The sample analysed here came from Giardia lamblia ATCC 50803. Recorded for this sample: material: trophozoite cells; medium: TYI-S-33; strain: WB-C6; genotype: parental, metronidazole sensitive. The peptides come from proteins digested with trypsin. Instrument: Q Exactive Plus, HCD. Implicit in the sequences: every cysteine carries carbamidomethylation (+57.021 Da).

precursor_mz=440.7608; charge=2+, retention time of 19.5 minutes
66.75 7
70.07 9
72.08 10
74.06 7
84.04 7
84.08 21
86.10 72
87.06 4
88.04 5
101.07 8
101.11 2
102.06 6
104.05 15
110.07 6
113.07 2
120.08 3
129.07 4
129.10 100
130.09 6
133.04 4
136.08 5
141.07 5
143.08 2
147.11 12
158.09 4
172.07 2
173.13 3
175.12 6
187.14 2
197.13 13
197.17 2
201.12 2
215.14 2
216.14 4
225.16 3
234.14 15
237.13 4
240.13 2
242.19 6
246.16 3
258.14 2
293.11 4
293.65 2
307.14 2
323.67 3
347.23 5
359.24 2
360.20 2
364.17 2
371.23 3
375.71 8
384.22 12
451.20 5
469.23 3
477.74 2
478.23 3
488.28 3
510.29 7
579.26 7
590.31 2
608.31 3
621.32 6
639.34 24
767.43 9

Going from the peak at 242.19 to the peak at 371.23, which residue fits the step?
For a gap of 129.04, the match is glutamate (E), with residue mass 129.04.

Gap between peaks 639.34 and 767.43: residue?
The match is lysine (K): gap 128.09, residue mass 128.09.

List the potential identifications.
LKEYLSK
Match confidence: firm

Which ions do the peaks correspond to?
y1 147.11; y2 234.14; y3 347.23; y4 510.29; y5 639.34; y6 767.43; y6^2 384.22; b2 242.19; b3 371.23; y1-H2O 129.10; y1-NH3 130.09; y2-H2O 216.14; y5-H2O 621.32; y6-NH3^2 375.71; b2-NH3 225.16; E-H2O immonium 84.04; K-NH3 immonium 84.08; L/I immonium 86.10; K immonium 101.11; E immonium 102.06; Y immonium 136.08
Further peaks fit a co-eluting peptide: VHSLNGMGASGCK [z=3] - b2 237.13; y2 307.14; y3 364.17; y4 451.20; y6 579.26; b6 608.31